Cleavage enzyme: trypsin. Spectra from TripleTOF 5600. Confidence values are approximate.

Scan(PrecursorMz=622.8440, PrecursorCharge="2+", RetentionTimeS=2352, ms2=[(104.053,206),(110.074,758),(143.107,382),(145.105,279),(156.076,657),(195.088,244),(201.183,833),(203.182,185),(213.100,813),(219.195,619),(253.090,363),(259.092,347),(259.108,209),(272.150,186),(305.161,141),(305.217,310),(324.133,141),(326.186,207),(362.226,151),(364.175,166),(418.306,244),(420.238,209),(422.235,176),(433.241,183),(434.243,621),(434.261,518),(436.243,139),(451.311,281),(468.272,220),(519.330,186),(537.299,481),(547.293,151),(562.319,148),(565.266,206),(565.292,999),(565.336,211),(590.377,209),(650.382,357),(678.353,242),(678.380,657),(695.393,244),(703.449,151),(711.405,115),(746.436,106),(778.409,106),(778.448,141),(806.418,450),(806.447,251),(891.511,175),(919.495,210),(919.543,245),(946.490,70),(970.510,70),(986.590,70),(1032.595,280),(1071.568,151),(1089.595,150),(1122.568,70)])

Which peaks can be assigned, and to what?
imm M	104.053
imm H	110.074
y1	156.076
y2-H2O	195.088
y2	213.100
y3	326.186
b1	434.261
a2	537.299
b2-H2O	547.293
b2	565.292
a3	650.382
b3	678.380
a4	778.448
b4	806.447
b6	1032.595

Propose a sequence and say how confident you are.
[+304.2054]-EMLQLLGH
Estimated confidence: 0.99

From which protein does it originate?
NADPH:adrenodoxin oxidoreductase, mitochondrial (Fdxr, P56522), residues 487 to 494.

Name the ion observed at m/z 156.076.
m/z 156.076, ion y1, the last residue (H), charge 1+.